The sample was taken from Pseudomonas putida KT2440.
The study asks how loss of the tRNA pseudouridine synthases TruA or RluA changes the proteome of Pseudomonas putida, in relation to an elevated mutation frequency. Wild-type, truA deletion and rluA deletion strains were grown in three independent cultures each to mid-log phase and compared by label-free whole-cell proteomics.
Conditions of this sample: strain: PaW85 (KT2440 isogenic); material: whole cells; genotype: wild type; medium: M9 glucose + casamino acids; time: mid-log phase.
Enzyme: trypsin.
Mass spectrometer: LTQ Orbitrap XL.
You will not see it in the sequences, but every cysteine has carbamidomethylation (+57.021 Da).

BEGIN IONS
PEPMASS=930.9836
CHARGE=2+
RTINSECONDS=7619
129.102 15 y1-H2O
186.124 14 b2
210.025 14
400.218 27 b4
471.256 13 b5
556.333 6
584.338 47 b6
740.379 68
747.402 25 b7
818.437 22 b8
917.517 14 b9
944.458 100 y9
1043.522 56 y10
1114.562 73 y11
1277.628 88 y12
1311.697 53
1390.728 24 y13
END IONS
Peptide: GKVDALYAVGSNMTHAVK - highly likely
Modifications: none; Matched intensity: 79%; Bond coverage: 7 of 17; Source protein: UDP-N-acetylmuramoyl-tripeptide--D-alanyl-D-alanine ligase (murF, Q88N80); Residues: 384-401; Protein's organism: Pseudomonas putida; Residues whose order the peaks leave open: G1-K2, V3-D4, G10-K18